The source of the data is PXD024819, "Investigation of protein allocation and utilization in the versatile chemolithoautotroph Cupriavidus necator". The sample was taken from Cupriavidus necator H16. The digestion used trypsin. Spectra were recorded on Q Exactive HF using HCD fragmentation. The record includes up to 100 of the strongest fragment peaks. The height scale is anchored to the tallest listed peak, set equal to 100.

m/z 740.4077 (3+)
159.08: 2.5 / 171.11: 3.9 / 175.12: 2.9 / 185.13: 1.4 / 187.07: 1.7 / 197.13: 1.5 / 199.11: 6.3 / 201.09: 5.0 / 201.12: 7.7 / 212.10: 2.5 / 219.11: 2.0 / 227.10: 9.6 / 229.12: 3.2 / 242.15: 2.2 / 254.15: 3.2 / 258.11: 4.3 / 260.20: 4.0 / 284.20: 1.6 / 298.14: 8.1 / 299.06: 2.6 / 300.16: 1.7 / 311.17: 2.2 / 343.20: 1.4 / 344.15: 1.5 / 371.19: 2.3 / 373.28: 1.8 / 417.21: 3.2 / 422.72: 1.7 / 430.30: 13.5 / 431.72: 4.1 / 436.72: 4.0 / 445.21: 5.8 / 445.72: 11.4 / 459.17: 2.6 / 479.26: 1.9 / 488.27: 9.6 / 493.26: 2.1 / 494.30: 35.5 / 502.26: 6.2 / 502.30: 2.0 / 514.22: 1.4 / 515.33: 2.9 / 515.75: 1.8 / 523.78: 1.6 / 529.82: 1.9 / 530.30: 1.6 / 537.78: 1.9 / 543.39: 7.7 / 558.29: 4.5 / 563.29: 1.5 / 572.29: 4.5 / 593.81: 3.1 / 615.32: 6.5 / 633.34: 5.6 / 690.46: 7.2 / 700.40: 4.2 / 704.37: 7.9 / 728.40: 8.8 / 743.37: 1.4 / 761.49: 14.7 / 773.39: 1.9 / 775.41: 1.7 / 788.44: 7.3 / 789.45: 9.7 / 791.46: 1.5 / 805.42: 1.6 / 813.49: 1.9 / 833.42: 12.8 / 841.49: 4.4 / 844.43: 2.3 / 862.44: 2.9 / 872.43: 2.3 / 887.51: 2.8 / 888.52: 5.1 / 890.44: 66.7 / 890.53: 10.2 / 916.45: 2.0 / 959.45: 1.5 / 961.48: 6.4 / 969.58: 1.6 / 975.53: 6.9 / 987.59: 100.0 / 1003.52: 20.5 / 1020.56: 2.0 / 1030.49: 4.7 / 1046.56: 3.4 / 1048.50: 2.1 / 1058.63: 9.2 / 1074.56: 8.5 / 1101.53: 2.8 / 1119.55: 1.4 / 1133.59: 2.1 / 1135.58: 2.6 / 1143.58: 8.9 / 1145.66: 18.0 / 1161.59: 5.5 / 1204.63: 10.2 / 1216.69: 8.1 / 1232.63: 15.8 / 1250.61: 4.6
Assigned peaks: 260.20 is y2, 373.28 is y3, 430.30 is y4, 543.39 is y5, 690.46 is y6, 761.49 is y7, 890.53 is y8, 987.59 is y9, 494.30 is y9 2+, 1058.63 is y10, 529.82 is y10 2+, 1145.66 is y11, 1216.69 is y12, 633.34 is b5, 704.37 is b6, 833.42 is b7, 417.21 is b7 2+, 890.44 is b8, 445.72 is b8 2+, 1003.52 is b9, 502.26 is b9 2+, 1074.56 is b10, 537.78 is b10 2+, 1161.59 is b11, 1232.63 is b12, 969.58 is y9-H2O, 841.49 is y17-H2O 2+, 872.43 is b8-H2O, 436.72 is b8-H2O 2+, 493.26 is b9-H2O 2+, 1143.58 is b11-H2O, 572.29 is b11-H2O 2+, 805.42 is a7, 862.44 is a8, 975.53 is a9, 1046.56 is a10, 1133.59 is a11, 1204.63 is a12, 159.08 is internal AS, 171.11 is internal GL, 185.13 is internal IA, 187.07 is internal EG, 199.11 is internal PE-CO, 201.09 is internal AE, 201.12 is internal SI, 219.11 is internal AF, 227.10 is internal PE, 242.15 is internal GLA, 258.11 is internal AEG, 284.20 is internal IGL, 298.14 is internal APE, 300.16 is internal EGL, 343.20 is internal LASA, 371.19 is internal IAEG, 445.21 is internal PEAF, 558.29 is internal PEAFI, 615.32 is internal PEAFIG
Top candidate: FRESIAEGLASAPEAFIGLLK
Match probability: 99%
Chemical formula: C102H163N25O30 | Calculated mass: 2218.1998 Da | Explained intensity: 80% | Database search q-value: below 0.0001 | Measured neutral mass: 2218.201 Da | Residues whose order the peaks leave open: F1-I5, L20-K21